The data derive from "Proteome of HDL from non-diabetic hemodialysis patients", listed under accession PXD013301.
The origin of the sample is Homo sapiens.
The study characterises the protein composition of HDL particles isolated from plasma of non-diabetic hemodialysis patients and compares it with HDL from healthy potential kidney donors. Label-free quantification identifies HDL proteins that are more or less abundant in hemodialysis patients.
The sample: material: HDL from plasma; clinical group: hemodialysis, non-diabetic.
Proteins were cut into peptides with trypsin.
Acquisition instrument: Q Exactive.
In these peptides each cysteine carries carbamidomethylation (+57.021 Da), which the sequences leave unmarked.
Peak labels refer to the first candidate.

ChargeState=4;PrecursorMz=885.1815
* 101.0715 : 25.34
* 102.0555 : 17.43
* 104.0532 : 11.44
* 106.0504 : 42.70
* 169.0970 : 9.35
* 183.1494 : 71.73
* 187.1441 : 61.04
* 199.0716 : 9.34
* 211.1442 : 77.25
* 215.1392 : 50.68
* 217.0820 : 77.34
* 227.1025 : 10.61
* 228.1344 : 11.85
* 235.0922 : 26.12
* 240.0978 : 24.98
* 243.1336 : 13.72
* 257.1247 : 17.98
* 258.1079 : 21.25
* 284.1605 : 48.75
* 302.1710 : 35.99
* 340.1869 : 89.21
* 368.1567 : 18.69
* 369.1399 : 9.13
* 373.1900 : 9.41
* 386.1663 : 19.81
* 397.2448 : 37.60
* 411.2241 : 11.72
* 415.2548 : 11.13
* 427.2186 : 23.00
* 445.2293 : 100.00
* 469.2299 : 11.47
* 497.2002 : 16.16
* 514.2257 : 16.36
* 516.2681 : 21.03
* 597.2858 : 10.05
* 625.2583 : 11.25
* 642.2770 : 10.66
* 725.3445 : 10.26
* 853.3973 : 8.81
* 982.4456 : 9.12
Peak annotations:
y(1) 106.0504
y(2) 235.0922
y(4) 445.2293
y(5) 516.2681
b(2) 215.1392
b(3) 302.1710
b(4) 415.2548
y(2)-H2O 217.0820
y(4)-H2O 427.2186
b(3)-H2O 284.1605
b(4)-H2O 397.2448
a(2) 187.1441
int AP 169.0970
int LP-CO 183.1494
int LP 211.1442
int PE 227.1025
int QV 228.1344
int EQ-H2O 240.0978
int EL 243.1336
int QQ 257.1247
int EQ 258.1079
int LPE 340.1869
int EQQ-H2O 368.1567
int QML 373.1900
int EQQ 386.1663
int APLE 411.2241
int PELE 469.2299
int EQQQ 514.2257
int PELEQ 597.2858
int PELEQQ 725.3445
immonium Q 101.0715
immonium E 102.0555
immonium M 104.0532
Putative peptide: TLSLPELEQQQEQQQEQQQEQVQMLAPLES
P(correct): 60%
Next best: nothing close